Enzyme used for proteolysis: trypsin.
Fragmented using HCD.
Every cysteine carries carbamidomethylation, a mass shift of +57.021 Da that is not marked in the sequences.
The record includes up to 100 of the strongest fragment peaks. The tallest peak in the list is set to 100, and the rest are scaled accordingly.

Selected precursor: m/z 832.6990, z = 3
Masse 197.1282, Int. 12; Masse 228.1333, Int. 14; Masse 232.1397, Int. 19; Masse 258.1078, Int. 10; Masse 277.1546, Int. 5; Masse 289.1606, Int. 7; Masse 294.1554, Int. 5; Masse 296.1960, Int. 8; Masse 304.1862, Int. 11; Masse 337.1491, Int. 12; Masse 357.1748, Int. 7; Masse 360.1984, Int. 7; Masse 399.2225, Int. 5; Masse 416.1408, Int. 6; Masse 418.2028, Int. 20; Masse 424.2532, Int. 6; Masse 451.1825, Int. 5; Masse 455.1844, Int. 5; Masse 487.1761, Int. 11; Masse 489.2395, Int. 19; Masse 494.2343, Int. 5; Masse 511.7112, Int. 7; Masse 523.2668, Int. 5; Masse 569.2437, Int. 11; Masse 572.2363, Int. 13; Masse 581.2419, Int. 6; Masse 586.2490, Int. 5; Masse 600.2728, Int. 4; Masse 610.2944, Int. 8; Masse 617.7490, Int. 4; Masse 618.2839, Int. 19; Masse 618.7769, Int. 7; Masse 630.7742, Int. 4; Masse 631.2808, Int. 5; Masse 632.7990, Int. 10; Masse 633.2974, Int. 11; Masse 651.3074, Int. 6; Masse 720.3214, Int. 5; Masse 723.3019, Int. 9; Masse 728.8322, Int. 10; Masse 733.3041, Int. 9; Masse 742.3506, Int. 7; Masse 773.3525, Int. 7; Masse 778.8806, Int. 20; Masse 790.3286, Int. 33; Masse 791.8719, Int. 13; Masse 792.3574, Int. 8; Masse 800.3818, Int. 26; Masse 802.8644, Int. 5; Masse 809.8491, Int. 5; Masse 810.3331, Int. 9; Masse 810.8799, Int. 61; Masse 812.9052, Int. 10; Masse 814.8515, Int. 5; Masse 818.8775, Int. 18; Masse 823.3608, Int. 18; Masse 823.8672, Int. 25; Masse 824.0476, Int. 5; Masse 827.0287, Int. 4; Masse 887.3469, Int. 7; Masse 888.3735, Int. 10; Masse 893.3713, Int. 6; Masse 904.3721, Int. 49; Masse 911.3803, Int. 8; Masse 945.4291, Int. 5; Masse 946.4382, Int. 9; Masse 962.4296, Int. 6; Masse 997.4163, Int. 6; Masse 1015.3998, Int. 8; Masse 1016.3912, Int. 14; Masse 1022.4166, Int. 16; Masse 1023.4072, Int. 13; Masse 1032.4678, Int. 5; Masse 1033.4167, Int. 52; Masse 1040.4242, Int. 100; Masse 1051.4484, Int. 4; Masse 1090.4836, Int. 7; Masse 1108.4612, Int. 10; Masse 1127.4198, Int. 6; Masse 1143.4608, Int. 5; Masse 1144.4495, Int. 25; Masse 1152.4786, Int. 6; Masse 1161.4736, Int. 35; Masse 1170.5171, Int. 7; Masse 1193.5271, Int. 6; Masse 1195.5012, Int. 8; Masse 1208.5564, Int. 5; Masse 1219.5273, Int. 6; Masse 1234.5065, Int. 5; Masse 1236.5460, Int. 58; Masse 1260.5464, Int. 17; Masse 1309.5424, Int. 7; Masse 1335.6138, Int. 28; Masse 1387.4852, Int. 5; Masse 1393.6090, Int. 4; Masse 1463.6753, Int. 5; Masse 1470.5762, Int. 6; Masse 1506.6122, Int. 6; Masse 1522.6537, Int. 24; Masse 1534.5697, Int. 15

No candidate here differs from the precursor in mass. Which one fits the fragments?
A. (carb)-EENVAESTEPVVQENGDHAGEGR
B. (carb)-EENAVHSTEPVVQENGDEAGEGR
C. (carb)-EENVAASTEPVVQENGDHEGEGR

Select B ((carb)-EENAVHSTEPVVQENGDEAGEGR). Matching b and y ions: 6 for A, 25 for B and 6 for C.

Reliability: very strong
Peak assignments: 197.1282 int(PV), 228.1333 int(VQ), 232.1397 y2, 258.1078 int(QE), 296.1960 int(PVV), 357.1748 int(VQE), 416.1408 b3, 418.2028 y4, 424.2532 int(PVVQ), 455.1844 int(HSTE), 487.1761 b4, 489.2395 y5, 511.7112 b9-H2O^2+, 569.2437 b10^2+, 572.2363 y11-H2O^2+, 581.2419 y11^2+, 586.2490 b5, 600.2728 y6-H2O, 618.2839 y6, 618.7769 b11^2+, 630.7742 y12^2+, 631.2808 y12^2+ M+1, 720.3214 y14-NH3^2+, 723.3019 b6, 728.8322 y14^2+, 733.3041 y7, 790.3286 y8, 810.3331 b7, 827.0287 parent-NH3^3+, 887.3469 y9-NH3, 893.3713 b8-H2O, 904.3721 y9, 911.3803 b8, 1015.3998 y10-H2O, 1016.3912 y10-NH3, 1022.4166 b9-H2O, 1023.4072 b9-NH3, 1032.4678 y20-NH3^2+, 1033.4167 y10, 1040.4242 b9, 1143.4608 y11-H2O, 1144.4495 y11-NH3, 1152.4786 b22-H2O^2+, 1161.4736 y11, 1208.5564 a11, 1219.5273 b11-NH3, 1236.5460 b11, 1260.5464 y12, 1335.6138 b12, 1463.6753 b13